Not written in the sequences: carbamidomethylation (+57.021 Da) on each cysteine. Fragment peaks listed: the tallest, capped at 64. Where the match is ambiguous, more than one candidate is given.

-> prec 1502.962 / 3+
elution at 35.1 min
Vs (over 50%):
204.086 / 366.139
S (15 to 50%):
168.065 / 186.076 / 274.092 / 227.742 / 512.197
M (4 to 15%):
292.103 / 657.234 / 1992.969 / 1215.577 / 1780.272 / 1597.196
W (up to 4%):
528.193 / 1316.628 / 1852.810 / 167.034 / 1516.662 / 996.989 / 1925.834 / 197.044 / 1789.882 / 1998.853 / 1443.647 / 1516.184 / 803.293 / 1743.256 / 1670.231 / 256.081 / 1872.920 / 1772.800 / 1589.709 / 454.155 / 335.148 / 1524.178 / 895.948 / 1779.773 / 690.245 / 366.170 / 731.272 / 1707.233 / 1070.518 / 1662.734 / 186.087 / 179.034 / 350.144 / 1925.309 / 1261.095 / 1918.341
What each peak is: 335.148 = y2; 1215.577 = y10; 1316.628 = y11; 168.065 = oxonium HexNAc-2H2O; 186.076 = oxonium HexNAc-H2O; 204.086 = oxonium HexNAc; 274.092 = oxonium NeuAc-H2O; 292.103 = oxonium NeuAc; 366.139 = oxonium HexHexNAc; 512.197 = oxonium HexHexNAcFuc; 528.193 = oxonium Hex2HexNAc; 657.234 = oxonium HexHexNAcNeuAc; 996.989 = Y1(2+); 1789.882 = Y0; 1992.969 = Y1
Possible sequences:
- FLN(+2715.96)VTPNVEVNVECR at M+1 | 0.90
Mods: an N-glycan of composition HexNAc5Hex6Fuc1NeuAc2 on N3; Monoisotopic mass: 4504.8454 Da; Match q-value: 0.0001; Order taken from the database: F1-V4, P6-E13, C14-R15

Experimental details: Cleavage enzyme: trypsin. Tandem mass spectra were obtained by HCD.